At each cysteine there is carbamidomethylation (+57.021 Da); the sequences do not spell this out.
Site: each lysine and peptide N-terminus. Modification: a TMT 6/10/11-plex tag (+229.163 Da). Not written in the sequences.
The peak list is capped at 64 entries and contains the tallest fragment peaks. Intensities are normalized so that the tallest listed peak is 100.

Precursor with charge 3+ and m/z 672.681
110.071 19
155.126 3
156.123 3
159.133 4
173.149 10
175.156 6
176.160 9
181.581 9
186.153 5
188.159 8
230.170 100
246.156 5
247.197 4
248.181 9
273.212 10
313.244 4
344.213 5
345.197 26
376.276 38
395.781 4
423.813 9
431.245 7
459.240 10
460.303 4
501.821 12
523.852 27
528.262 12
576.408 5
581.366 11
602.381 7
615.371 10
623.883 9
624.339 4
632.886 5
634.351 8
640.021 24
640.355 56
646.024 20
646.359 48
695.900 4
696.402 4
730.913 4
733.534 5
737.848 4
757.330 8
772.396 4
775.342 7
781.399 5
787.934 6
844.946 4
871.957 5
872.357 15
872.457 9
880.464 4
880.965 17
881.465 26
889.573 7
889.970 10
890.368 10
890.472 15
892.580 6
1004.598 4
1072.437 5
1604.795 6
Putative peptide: DNS[Phospho]NDDAELKK
Probability: 99%
Elemental formula: C73[13C]12H142N18[15N]3O32P
Calculated mass: 2015.0181 Da
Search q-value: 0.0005
Organism: Plasmodium falciparum
Measured neutral mass: 2015.021 Da
Matched peaks: 230.17 is cleaved tag; 345.20 is b1; 376.28 is y1; 423.81 is y3 2+; 431.25 is a2; 459.24 is b2; 523.85 is y5 2+; 528.26 is b3-H3PO4; 581.37 is y6 2+; 640.02 is precursor-H3PO4 3+; 695.90 is y8 2+; 696.40 is y8 2+ 13C; 733.53 is y2; 757.33 is b5-H3PO4; 872.36 is b6-H3PO4; 1072.44 is b8-H3PO4

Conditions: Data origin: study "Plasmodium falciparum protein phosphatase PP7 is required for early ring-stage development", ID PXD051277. The biological source of the sample is Plasmodium falciparum 3D7. Sample conditions: strain: 3D7 DiCre PP7-HA:loxP; material: schizonts (saponin-lysed parasite pellet); medium: RPMI 1640 with Albumax II in human erythrocytes; extract: SMOAC phosphopeptide enrichment, basic reversed-phase fractionation; tmt channels: vehicle (DMSO) vs rapamycin-induced PP7 disruption, 5 each; fraction: fraction 4. Digestion of the proteins employed trypsin. Fragment spectra were generated by HCD and measured on Orbitrap Eclipse.